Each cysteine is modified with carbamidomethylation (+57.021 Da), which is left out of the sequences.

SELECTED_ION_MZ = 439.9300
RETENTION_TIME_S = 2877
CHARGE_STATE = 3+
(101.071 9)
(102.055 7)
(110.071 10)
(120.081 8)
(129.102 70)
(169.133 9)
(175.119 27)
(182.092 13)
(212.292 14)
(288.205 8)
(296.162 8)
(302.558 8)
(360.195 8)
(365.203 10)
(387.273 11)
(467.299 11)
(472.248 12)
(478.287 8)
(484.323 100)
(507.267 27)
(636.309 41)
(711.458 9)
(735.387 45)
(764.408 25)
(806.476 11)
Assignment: RHAIEAGVPVLR
Match confidence: secure, 99%
Modifications: none; Formula: C58H100N20O15; Calculated monoisotopic mass: 1316.7677 Da; Error: +0.4 ppm; Matched intensity: 49%; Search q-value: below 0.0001; Order not fixed by the main ion series: R1-A3, A6-G7
Labelled peaks: 102.055 is E immonium, 110.071 is H immonium, 175.119 is y1, 288.205 is y2, 365.203 is b3, 387.273 is y3, 467.299 is y4-NH3, 478.287 is b4, 484.323 is y4, 711.458 is y7, 735.387 is b7

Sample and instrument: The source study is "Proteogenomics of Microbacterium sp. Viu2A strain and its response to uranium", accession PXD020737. The sample originates from Microbacterium sp. The sample: strain: Viu2A. The enzyme used for digestion was trypsin. The peptides were measured on Q Exactive HF.